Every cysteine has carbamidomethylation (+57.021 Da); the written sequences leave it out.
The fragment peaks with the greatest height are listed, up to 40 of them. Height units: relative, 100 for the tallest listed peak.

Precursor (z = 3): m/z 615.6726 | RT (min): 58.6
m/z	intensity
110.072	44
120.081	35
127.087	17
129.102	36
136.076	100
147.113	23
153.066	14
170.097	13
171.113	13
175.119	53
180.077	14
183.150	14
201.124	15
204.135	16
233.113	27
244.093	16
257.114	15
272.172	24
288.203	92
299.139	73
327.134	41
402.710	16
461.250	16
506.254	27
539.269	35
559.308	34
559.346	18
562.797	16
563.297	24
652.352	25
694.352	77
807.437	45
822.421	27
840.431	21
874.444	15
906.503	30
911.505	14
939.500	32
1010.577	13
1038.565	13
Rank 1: NRNPGISTVVLGAYDLR
Estimated probability: 0.99
Mods: none; Calculated monoisotopic mass: 1843.9904 Da; Precursor error: +3.0 ppm; Organism: Equus caballus
Peak labels: 136.076 (immonium Y) | 171.113 (int GI) | 175.119 (y1) | 201.124 (int IS) | 233.113 (b4-NH3²⁺) | 288.203 (y2) | 461.250 (b9-H2O²⁺) | 539.269 (b5) | 652.352 (b6) | 694.352 (y6) | 807.437 (y7) | 822.421 (b8-H2O) | 840.431 (b8) | 906.503 (y8) | 911.505 (a9) | 939.500 (b9) | 1010.577 (a10) | 1038.565 (b10)

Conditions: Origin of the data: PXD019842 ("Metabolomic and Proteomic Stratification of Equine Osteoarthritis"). Sampled organism(s): Equus caballus. Experimental condition: material: synovial fluid; extract: ProteoMiner depleted. The enzyme used for digestion was trypsin. The spectra were recorded on Q Exactive.